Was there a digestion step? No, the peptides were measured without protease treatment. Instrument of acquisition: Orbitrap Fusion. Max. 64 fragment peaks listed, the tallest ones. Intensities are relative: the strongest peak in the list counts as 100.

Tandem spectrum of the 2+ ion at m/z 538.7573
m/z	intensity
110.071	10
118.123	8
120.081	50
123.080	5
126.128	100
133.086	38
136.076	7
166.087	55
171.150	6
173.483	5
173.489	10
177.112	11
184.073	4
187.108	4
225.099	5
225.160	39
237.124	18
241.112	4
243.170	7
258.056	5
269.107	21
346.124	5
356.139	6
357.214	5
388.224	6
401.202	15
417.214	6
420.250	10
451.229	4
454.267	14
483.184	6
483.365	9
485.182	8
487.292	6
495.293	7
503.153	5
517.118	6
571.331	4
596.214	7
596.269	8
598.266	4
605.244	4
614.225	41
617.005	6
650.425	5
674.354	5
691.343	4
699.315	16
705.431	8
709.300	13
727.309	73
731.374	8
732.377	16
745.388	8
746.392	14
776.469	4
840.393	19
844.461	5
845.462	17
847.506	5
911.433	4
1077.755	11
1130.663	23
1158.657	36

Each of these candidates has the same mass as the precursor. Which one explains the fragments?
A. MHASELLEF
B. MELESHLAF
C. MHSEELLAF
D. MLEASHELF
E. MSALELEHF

C
The number of matched b and y ions is 3 for A, 5 for B, 9 for C, 2 for D and 2 for E.

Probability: 0.99
Peak identities: 166.087 is y1; 237.124 is y2; 269.107 is b2; 356.139 is b3; 485.182 is b4; 614.225 is b5; 727.309 is b6; 840.393 is b7; 911.433 is b8; 596.214 is b5-H2O; 709.300 is b6-H2O; 241.112 is a2; 699.315 is a6; 346.124 is SEE internal; 483.184 is HSEE internal; 110.071 is imm(H); 120.081 is imm(F)